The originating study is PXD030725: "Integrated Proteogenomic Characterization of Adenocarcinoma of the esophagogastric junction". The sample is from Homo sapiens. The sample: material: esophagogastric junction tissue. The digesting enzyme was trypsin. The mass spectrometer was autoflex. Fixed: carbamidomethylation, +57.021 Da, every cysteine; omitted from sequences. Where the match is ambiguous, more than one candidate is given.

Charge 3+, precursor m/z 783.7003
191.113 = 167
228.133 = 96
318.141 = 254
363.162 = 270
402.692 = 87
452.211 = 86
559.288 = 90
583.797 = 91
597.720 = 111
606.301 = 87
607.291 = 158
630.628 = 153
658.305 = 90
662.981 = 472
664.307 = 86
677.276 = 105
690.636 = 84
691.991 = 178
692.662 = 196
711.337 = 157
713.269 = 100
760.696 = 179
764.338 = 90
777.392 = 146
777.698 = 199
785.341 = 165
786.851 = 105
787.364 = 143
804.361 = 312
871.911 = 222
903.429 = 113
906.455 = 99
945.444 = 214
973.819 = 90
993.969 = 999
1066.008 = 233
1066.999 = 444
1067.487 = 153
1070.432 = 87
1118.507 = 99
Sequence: AFGSPFGLEEPQWVPDKECR (90%)
Monoisotopic mass: 2348.0896 Da
Precursor mass error: -4.5 ppm
Intensity explained: 46%
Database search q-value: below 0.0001
Protein match: Zinc finger FYVE domain-containing protein 21 (ZFYVE21, Q9BQ24)
Residues: 29-48
Observed mass: 2348.079 Da
Residues whose order the peaks leave open: A1-F2, E9-W13, P15-R20
Matched peaks: 363.162 b4, 402.692 y6++, 607.291 b6, 664.307 b7, 691.991 y17+++, 777.392 b8, 777.698 parent-H2O+++, 786.851 y12++, 804.361 y6, 871.911 y14++, 903.429 y7, 945.444 y15++, 993.969 y16++, 1066.008 y18++